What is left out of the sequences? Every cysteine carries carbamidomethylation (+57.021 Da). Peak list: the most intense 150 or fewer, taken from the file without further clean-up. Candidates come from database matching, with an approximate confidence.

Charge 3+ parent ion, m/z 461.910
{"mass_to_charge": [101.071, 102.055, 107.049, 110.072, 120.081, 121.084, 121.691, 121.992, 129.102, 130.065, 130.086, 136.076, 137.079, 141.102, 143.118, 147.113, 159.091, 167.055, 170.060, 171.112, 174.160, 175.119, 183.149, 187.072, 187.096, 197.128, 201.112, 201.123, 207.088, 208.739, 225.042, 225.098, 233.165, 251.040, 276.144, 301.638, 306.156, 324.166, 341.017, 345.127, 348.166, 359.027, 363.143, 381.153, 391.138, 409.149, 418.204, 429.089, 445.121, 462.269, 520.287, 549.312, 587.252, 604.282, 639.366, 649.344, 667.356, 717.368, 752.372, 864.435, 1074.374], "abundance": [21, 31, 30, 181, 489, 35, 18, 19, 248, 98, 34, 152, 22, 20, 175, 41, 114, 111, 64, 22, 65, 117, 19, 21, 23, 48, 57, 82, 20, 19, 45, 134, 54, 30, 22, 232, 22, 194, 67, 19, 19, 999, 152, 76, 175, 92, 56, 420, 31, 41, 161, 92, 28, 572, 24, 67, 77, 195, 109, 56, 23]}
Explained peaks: imm E = 102.055, imm H = 110.072, imm F = 120.081, imm F 13C = 121.084, imm W = 159.091, y1 = 175.119, b2-H2O = 207.088, b2 = 225.098, b3-H2O = 306.156, b3 = 324.166, y3 = 418.204, b5 = 520.287, y4-NH3 = 587.252, y4 = 604.282, b6-H2O = 649.344, b6 = 667.356, y5 = 717.368, y6 = 864.435
Top hit: HSVPVFIWNER (confidence 0.99)
Molecular formula: C65H94N18O16
Calculated monoisotopic mass: 1382.7095 Da
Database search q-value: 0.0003
Neutral mass: 1382.708 Da
Order not fixed by the main ion series: H1-S2, P4-V5, N9-E10

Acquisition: This one is from Xenopus laevis. The study characterises the protein composition of calvaria (frontoparietal) bone from metamorphic Xenopus laevis tadpoles, to compare variation between sister proteins produced by gene duplication. Bone matrix proteins were extracted sequentially with guanidine (E1) and then EDTA (E2) and analysed by shotgun proteomics. Experimental condition: material: calvaria bone (frontoparietal); time: stage NF60 (metamorphic tadpole). The peptides come from proteins digested with trypsin. Acquisition instrument: Q Exactive HF-X. The peak lists were processed by MaxQuant, which moves fragments of known charge to their 1+ m/z.